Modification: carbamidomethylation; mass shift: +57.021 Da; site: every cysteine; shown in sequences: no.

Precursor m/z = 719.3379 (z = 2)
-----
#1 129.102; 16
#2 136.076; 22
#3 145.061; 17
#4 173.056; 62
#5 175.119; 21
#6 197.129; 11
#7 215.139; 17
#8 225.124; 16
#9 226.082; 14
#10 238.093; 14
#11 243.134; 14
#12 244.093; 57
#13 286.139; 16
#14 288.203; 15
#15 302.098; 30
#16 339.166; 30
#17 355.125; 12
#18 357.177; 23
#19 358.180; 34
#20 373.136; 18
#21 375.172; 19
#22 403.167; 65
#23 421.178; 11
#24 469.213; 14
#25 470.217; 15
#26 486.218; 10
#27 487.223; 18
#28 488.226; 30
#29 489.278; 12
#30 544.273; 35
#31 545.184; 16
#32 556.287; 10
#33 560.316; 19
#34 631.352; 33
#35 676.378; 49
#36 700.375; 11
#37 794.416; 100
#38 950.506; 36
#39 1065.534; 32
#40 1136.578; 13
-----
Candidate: [+43.0058]-EEADGVYAASGGLR (99%)
Interpreted peaks: Y immonium (136.076), a1 (145.061), b1 (173.056), y1 (175.119), internal ADG (244.093), y2 (288.203), b2 (302.098), b3-H2O (355.125), b3 (373.136), y5 (489.278), b5 (545.184), y6 (560.316), y7 (631.352), y8 (794.416), y10 (950.506), y11 (1065.534), y12 (1136.578)

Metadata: The sample was prepared from Homo sapiens. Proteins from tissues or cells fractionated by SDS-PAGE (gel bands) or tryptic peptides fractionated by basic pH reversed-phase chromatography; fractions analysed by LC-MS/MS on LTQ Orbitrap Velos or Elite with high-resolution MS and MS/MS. Digestion protease: trypsin. Precursors were fragmented using HCD.